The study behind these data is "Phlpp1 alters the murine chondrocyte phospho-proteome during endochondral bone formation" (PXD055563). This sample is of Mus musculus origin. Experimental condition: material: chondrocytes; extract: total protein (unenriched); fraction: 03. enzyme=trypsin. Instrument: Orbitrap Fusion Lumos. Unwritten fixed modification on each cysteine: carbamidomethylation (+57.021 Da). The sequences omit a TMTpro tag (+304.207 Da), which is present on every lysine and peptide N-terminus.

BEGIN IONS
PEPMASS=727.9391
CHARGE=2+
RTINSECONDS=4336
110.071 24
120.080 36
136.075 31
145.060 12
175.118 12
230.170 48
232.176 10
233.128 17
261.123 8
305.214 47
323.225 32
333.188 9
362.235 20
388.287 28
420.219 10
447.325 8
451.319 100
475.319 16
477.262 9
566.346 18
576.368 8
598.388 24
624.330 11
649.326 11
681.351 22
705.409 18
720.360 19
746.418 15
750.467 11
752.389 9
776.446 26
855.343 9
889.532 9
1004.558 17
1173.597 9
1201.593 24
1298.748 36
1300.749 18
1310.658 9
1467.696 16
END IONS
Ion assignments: [(451.32, "y1 +K"), (566.35, "y2 +D"), (750.47, "y4 +AI"), (362.24, "b1 +G"), (475.32, "b2 +L"), (576.37, "b3 +T"), (705.41, "b4 +E"), (776.45, "b5 +A"), (889.53, "b6 +I"), (1004.56, "b7 +D"), (447.33, "a2"), (305.21, "intact tag")]
Proposed sequence: GLTEAIDK (confidence 99%)
Modifications: only the fixed ones; Elemental formula: C52[13C]14H113N11[15N]4O20; Calculated mass: 1453.8637 Da; Precursor mass error: -0.1 ppm; Share of listed intensity explained: 37%; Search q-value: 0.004; Source protein: Serpin H1 (Serpinh1, P19324); Location: 324-331; Observed mass: 1453.864 Da